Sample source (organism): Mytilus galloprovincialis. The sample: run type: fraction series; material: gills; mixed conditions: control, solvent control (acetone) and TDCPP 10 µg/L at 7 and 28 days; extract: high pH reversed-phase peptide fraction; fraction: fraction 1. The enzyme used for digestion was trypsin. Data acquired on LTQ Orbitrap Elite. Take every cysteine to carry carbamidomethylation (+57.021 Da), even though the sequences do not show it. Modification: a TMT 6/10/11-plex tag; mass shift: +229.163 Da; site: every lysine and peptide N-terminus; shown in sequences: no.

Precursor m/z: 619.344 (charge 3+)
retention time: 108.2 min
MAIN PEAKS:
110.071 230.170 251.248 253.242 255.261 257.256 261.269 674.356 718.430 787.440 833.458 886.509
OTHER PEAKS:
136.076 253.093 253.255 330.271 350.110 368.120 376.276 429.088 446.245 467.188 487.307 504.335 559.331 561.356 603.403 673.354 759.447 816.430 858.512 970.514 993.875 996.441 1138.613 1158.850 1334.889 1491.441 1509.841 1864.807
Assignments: 376.276: y(1) +K | 504.335: y(2) +Q | 603.403: y(3) +V | 718.430: y(4) +D | 833.458: y(5) +D | 970.514: y(6) +H | 446.245: b(2) +TD | 559.331: b(3) +I | 674.356: b(4) +D | 787.440: b(5) +L | 886.509: b(6) +V | 487.307: y(2)-NH3 | 816.430: y(5)-NH3 | 759.447: a(5) | 858.512: a(6) | 253.093: HD internal | 368.120: HDD internal | 467.188: VHDD internal | 110.071: imm(H) | 230.170: whole tag
Assignment: TDIDLVHDDVQK
ID confidence: high
Bond coverage: 10 of 11
Protein: Tektin (MGAL_10B025588, A0A8B6GPN2)
Protein positions: 123-134
Precursor neutral mass: 1855.010 Da